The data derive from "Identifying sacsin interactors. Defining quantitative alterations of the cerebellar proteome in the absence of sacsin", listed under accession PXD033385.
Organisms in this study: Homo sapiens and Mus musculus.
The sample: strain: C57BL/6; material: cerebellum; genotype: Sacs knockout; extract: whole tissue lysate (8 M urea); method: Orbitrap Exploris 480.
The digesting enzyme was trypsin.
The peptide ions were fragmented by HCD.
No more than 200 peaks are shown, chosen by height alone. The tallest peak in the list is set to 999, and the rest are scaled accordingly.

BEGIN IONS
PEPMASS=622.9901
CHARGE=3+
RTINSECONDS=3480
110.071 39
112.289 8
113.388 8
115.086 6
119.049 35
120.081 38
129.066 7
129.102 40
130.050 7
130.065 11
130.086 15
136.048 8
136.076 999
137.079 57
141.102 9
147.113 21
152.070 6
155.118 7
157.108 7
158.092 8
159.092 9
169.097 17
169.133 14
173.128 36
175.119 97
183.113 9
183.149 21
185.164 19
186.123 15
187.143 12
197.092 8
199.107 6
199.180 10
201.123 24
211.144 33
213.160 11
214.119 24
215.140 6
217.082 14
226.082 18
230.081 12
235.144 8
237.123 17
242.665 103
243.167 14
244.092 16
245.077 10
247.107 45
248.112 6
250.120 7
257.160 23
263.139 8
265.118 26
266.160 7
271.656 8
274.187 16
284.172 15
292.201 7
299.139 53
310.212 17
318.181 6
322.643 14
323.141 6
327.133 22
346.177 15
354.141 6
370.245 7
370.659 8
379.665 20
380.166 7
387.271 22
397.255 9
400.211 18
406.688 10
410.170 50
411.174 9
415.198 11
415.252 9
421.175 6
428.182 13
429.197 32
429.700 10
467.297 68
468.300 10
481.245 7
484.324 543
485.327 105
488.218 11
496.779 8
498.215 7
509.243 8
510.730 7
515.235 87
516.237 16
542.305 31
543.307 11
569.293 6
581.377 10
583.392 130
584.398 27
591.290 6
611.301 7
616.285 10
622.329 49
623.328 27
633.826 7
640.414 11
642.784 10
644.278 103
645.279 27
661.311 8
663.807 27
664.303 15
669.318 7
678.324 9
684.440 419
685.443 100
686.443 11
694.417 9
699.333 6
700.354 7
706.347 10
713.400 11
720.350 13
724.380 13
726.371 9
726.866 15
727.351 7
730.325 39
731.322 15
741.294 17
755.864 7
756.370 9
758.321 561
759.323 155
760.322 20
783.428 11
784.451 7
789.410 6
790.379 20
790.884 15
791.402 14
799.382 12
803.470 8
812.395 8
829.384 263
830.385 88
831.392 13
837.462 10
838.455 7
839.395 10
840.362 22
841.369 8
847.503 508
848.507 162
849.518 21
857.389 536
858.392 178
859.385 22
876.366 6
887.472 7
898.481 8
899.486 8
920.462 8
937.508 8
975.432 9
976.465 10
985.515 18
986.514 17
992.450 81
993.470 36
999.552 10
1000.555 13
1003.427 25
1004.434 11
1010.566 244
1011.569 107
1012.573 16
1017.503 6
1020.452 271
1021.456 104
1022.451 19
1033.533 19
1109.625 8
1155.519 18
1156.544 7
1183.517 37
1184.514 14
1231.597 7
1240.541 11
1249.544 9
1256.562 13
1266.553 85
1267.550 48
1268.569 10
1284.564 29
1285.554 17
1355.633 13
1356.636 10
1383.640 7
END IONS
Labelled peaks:
175.119  y(1)
274.187  y(2)
387.271  y(3)
484.324  y(4)
242.665  y(4)^2
583.392  y(5)
292.201  y(5)^2
684.440  y(6)
847.503  y(7)
1010.566  y(8)
1109.625  y(9)
400.211  b(3)
515.235  b(4)
644.278  b(5)
322.643  b(5)^2
758.321  b(6)
379.665  b(6)^2
857.389  b(7)
429.197  b(7)^2
1020.452  b(8)
510.730  b(8)^2
1183.517  b(9)
1284.564  b(10)
642.784  b(10)^2
1383.640  b(11)
157.108  y(1)-18
158.092  y(1)-17
257.160  y(2)-17
370.245  y(3)-17
467.297  y(4)-17
415.252  y(7)-18^2
496.779  y(8)-18^2
741.294  b(6)-17
370.659  b(6)-18^2
840.362  b(7)-17
1003.427  b(8)-17
1266.553  b(10)-18
616.285  a(5)
730.325  a(6)
1155.519  a(9)
1256.562  a(10)
1355.633  a(11)
173.128  internal-TV-28
183.113  internal-TV-18
183.149  internal-PL-28
185.164  internal-LV-28
186.123  internal-NV-28
201.123  internal-TV
211.144  internal-PL
213.160  internal-LV
214.119  internal-NV
217.082  internal-DE-28
226.082  internal-EN-18
235.144  internal-VY-28
237.123  internal-YT-28
244.092  internal-EN
245.077  internal-DE
247.107  internal-YT-18
263.139  internal-VY
265.118  internal-YT
299.139  internal-YY-28
310.212  internal-VPL
327.133  internal-YY
410.170  internal-YYT-18
428.182  internal-YYT
136.076  imm. Y
159.092  imm. W
137.079  imm. Y iso1
243.167  y(4)^2 iso1
248.112  internal-YT-18 iso1
323.141  b(5)^2 iso1
380.166  b(6)^2 iso1
411.174  internal-YYT-18 iso1
429.700  b(7)^2 iso1
468.300  y(4)-17 iso1
485.327  y(4) iso1
516.237  b(4) iso1
584.398  y(5) iso1
645.279  b(5) iso1
685.443  y(6) iso1
686.443  y(6) iso2
731.322  a(6) iso1
759.323  b(6) iso1
760.322  b(6) iso2
841.369  b(7)-17 iso1
848.507  y(7) iso1
858.392  b(7) iso1
1004.434  b(8)-17 iso1
1011.569  y(8) iso1
1012.573  y(8) iso2
1021.456  b(8) iso1
1022.451  b(8) iso2
1184.514  b(9) iso1
1267.550  b(10)-18 iso1
1356.636  a(11) iso1
Peptide matches:
#1 RGWDENVYYTVPLVR (very high)
PTMs: none
Elemental formula: C86H127N23O24
Calculated mass: 1865.9424 Da
Mass error: +3.2 ppm
Order not fixed by the main ion series: R1-W3